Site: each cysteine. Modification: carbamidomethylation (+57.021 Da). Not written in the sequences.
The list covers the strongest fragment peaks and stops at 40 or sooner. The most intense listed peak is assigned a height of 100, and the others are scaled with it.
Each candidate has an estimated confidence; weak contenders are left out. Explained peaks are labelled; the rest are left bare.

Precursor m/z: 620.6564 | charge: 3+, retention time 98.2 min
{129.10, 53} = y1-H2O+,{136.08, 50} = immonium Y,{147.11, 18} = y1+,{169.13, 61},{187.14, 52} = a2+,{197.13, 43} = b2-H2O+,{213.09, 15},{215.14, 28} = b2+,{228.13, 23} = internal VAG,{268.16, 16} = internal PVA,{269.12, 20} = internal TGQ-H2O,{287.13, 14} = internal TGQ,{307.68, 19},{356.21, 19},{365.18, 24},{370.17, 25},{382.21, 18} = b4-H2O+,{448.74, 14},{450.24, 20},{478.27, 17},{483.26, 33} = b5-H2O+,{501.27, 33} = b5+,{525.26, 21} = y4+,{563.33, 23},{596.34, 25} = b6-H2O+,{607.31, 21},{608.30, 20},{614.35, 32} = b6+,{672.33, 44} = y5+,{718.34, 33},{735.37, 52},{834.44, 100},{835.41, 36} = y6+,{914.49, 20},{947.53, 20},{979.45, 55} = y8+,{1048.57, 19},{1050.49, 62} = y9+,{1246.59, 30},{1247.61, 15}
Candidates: {"ITGQTIPVAGSYFNYTK": "99%"}
Formula: C86H130N20O26; Calculated monoisotopic mass: 1858.9465 Da; Precursor mass error: +0.5 ppm; Matched intensity: 54%; Protein's organism: Bacillus atrophaeus; Order not shown by the fragments: I1-T2, G3-T5, P7-V8, G10-S11, N14-T16
Another precursor seems to contribute: AKKDELQTIVQELSMK/3 at m/z 621.01, with y3+ = 365.18, y4+ = 478.27, y5+ = 607.31, y6+ = 735.37, y7+ = 834.44, b8+ = 914.49, y9+ = 1048.57

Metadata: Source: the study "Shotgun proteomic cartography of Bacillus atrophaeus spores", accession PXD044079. Sample species: Bacillus atrophaeus ATCC 9372. Proteins were subjected to digestion with trypsin. Acquired on Q Exactive HF.